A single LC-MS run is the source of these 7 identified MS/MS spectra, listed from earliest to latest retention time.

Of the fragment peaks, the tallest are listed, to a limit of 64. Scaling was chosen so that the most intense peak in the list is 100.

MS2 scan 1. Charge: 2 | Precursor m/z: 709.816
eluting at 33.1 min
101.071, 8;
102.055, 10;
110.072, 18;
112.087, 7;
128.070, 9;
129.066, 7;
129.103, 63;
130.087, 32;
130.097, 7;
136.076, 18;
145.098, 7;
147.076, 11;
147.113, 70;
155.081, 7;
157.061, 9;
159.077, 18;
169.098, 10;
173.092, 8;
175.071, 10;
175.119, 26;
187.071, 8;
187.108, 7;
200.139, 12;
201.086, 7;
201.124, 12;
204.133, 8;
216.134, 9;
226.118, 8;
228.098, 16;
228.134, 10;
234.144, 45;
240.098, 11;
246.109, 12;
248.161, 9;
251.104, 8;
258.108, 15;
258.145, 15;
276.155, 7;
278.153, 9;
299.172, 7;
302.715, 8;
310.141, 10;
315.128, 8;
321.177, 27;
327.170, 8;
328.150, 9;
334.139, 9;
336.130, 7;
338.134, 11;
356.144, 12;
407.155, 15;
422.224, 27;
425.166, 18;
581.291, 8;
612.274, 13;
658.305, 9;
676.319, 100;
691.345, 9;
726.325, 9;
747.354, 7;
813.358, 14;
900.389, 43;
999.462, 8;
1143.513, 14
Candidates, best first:
- SSTGSVSSNGNYMK | 99%
Chemical formula: C56H91N17O24S
Monoisotopic mass: 1417.6144 Da
Cleavages seen: 8 of 13
Protein match: CUB-like domain-containing protein (CELE_F35E12.10, O02362)
Peak identities:
129.10 → y1-H2O
130.09 → y1-NH3
136.08 → imm(Y)
147.08 → a2
147.11 → y1
157.06 → b2-H2O
175.07 → b2
228.10 → int. STG-H2O
246.11 → int. STG
258.11 → b3-H2O
278.15 → y2
315.13 → b4-H2O
726.33 → y6
813.36 → y7
900.39 → y8
999.46 → y9
1143.51 → y11

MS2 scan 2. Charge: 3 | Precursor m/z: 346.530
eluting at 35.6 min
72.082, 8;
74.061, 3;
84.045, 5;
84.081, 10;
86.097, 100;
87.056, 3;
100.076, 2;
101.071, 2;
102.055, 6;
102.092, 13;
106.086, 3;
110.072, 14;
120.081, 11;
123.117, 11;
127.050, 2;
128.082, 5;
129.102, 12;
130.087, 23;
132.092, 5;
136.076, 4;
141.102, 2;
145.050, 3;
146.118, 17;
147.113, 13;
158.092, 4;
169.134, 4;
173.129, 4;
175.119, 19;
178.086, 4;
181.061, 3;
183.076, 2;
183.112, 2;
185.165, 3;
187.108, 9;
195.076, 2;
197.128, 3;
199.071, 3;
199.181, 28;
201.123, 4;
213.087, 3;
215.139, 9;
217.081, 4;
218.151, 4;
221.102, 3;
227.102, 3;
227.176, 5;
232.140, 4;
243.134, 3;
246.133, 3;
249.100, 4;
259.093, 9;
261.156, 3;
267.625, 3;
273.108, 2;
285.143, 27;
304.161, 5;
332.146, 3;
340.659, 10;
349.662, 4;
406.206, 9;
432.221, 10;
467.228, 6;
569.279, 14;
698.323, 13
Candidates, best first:
- LLLEHQER | 99%
Chemical formula: C45H76N14O14
Monoisotopic mass: 1036.5665 Da
Cleavages seen: 6 of 7
Protein match: Lebercilin domain-containing protein (CELE_F18H3.4, Q19580)
Peak identities:
84.05 → imm(E-H2O)
86.10 → imm(L/I)
101.07 → imm(Q)
102.06 → imm(E)
110.07 → imm(H)
158.09 → y1-NH3
175.12 → y1
199.18 → a2
215.14 → int. LE-CO
227.18 → b2
243.13 → int. LE
285.14 → y4²⁺
304.16 → y2
340.66 → y5-H2O²⁺
349.66 → y5²⁺
406.21 → y6²⁺
432.22 → y3
569.28 → y4
698.32 → y5

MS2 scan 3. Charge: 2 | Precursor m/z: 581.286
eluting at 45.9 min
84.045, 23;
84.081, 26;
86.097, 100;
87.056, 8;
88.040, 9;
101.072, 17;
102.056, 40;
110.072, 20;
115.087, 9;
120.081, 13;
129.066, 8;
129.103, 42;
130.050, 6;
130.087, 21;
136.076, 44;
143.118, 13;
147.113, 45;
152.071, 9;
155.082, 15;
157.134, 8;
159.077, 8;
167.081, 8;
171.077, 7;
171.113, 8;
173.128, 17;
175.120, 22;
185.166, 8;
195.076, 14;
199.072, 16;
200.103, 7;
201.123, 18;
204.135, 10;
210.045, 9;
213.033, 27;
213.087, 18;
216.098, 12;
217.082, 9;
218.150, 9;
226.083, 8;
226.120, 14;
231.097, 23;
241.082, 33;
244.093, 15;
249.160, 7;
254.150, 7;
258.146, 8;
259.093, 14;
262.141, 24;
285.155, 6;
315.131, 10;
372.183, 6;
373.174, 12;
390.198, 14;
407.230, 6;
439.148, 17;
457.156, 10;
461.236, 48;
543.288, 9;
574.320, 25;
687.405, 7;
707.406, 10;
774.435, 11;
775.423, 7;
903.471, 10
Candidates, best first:
- EEESLIAQDK | 99%
Chemical formula: C48H80N12O21
Monoisotopic mass: 1160.5561 Da
Cleavages seen: 8 of 9
Protein match: EF-hand domain-containing protein (calu-2, Q9TYS8)
Peak identities:
84.05 → imm(E-H2O)
84.08 → imm(K-NH3)
86.10 → imm(L/I)
88.04 → imm(D)
101.07 → imm(Q)
102.06 → a1
129.10 → y1-H2O
130.09 → y1-NH3
147.11 → y1
173.13 → int. SL-CO
199.07 → int. ES-H2O
200.10 → int. AQ
201.12 → int. SL
216.10 → int. QD-CO
217.08 → int. ES
231.10 → a2
241.08 → b2-H2O
244.09 → int. QD
259.09 → b2
262.14 → y2
315.13 → int. AQD
373.17 → y3-NH3
390.20 → y3
457.16 → b4-H2O
461.24 → y4
574.32 → y5
687.41 → y6
774.44 → y7
903.47 → y8

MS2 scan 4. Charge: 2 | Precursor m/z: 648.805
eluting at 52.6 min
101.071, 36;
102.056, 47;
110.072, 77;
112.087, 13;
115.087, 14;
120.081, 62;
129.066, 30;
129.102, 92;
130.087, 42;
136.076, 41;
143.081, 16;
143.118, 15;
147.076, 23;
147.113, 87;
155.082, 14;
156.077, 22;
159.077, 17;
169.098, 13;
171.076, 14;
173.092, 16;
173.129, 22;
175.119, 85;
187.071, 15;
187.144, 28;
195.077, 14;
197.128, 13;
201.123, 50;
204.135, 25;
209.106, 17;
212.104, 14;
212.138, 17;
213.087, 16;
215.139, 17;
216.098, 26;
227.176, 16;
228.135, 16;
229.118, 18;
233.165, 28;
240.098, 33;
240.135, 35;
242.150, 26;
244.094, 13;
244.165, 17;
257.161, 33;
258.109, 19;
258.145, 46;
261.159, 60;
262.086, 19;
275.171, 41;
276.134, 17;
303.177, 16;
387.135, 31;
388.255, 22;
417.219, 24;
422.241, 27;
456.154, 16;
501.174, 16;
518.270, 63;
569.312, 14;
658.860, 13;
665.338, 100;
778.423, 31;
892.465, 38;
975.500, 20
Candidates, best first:
- EQM(ox)NLFTNQR | 99%
Chemical formula: C53H85N17O19S
Monoisotopic mass: 1295.5928 Da
Cleavages seen: 8 of 9
Protein match: Chloride intracellular channel exc-4 (exc-4, Q8WQA4)
Peak identities:
101.07 → imm(Q)
102.06 → a1
112.09 → imm(R-NH3)
120.08 → imm(F)
175.12 → y1
240.10 → b2-H2O
258.11 → b2
303.18 → y2
387.14 → b3-H2O
417.22 → y3
501.17 → b4-H2O
518.27 → y4
665.34 → y5
778.42 → y6
892.47 → y7
975.50 → y8-CH4SO

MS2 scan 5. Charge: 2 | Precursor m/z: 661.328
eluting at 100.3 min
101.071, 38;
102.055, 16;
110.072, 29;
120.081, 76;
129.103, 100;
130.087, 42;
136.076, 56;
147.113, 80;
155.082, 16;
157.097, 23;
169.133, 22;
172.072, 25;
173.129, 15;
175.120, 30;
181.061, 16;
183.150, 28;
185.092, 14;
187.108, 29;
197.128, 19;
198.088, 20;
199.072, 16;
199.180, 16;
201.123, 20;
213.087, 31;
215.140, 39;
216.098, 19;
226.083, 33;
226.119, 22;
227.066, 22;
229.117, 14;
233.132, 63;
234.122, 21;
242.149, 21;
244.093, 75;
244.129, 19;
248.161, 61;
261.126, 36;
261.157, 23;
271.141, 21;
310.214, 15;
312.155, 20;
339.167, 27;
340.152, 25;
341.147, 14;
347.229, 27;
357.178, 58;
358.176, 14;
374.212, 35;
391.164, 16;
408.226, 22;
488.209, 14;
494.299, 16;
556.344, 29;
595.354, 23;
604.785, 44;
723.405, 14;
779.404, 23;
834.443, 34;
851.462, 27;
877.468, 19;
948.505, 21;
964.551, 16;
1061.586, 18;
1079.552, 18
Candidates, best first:
- LPDGVM(ox)DGIFNK | 90%
Chemical formula: C58H92N14O19S
Monoisotopic mass: 1320.6384 Da
Cleavages seen: 4 of 11
Protein match: Coronin-7 (pod-1, K8ESK9)
Peak identities:
120.08 → imm(F)
129.10 → y1-H2O
130.09 → y1-NH3
147.11 → y1
183.15 → a2
244.13 → y2-NH3
261.16 → y2
408.23 → y3
604.79 → y11²⁺
Another precursor seems to contribute: QDLIQQTFVTK, charge 2, m/z 660.86; its peaks: b2 244.09, y2 248.16, y3 347.23, b3 357.18, y4 494.30, y6 723.41, y7 851.46, y8 964.55

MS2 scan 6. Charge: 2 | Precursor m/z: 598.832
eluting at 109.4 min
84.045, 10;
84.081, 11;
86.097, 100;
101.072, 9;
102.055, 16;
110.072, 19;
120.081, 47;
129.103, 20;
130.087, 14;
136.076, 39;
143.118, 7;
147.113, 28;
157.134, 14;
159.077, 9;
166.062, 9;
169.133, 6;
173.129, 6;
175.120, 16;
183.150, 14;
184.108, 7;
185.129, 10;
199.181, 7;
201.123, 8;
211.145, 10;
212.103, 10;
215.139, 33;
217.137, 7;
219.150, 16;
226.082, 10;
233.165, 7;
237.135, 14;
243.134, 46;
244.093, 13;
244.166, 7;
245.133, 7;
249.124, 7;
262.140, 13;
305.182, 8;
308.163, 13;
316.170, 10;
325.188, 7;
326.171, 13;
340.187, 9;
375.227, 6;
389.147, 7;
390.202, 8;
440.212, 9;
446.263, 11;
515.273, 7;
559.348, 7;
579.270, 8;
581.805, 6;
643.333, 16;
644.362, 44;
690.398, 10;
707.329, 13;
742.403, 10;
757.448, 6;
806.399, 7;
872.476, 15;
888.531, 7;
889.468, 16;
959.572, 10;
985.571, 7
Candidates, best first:
- NPLDIPLEASK | 99%
Chemical formula: C53H89N13O18
Monoisotopic mass: 1195.6449 Da
Cleavages seen: 6 of 10
Protein match: Nuclear pore complex protein 5 (npp-5, Q19131)
Peak identities:
84.05 → imm(E-H2O)
84.08 → imm(K-NH3)
86.10 → imm(L/I)
102.06 → imm(E)
129.10 → y1-H2O
130.09 → y1-NH3
147.11 → y1
184.11 → a2
212.10 → b2
305.18 → y3
308.16 → b3-NH3
325.19 → b3
326.17 → int. PLD
340.19 → int. PLE
440.21 → b4
644.36 → y6
757.45 → y7
872.48 → y8

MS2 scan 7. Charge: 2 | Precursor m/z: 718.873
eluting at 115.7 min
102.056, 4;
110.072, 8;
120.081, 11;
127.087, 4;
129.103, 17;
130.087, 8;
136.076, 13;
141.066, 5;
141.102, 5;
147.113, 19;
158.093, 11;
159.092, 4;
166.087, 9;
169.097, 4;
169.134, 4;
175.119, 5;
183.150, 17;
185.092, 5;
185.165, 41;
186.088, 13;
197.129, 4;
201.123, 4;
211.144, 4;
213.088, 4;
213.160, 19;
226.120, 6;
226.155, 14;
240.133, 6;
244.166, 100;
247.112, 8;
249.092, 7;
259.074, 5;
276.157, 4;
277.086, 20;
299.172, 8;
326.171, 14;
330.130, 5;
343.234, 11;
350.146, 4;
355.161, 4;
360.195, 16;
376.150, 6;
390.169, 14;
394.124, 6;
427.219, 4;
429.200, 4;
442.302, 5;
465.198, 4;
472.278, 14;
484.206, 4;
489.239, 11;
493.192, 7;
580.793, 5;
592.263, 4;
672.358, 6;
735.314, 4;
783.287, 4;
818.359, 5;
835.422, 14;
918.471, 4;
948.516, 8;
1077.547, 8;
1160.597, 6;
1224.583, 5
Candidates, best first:
- IVM(ox)ELYDDVVPK | 99%
Chemical formula: C65H105N13O21S
Monoisotopic mass: 1435.7269 Da
Cleavages seen: 9 of 11
Protein match: Peptidyl-prolyl cis-trans isomerase 3 (cyn-3, P52011)
Peak identities:
102.06 → imm(E)
129.10 → y1-H2O
130.09 → y1-NH3
136.08 → imm(Y)
147.11 → y1
169.13 → int. VP-CO
185.17 → a2
197.13 → int. VP
213.16 → b2
226.16 → y2-H2O
244.17 → y2
247.11 → int. VM(ox)
249.09 → int. M(ox)E-CO
259.07 → int. M(ox)E-H2O
277.09 → int. M(ox)E
330.13 → int. DDV
343.23 → y3
360.20 → b3
390.17 → int. M(ox)EL
394.12 → int. YDD
429.20 → int. DDVV
442.30 → y4
489.24 → b4
493.19 → int. YDDV
672.36 → y6
835.42 → y7
1077.55 → y9
1224.58 → y10

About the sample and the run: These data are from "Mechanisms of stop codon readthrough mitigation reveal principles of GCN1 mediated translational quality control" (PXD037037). Organisms in this study: Caenorhabditis elegans and Homo sapiens. Protein digestion was performed with trypsin. The instrument in this experiment was Q Exactive HF; ions were fragmented by HCD.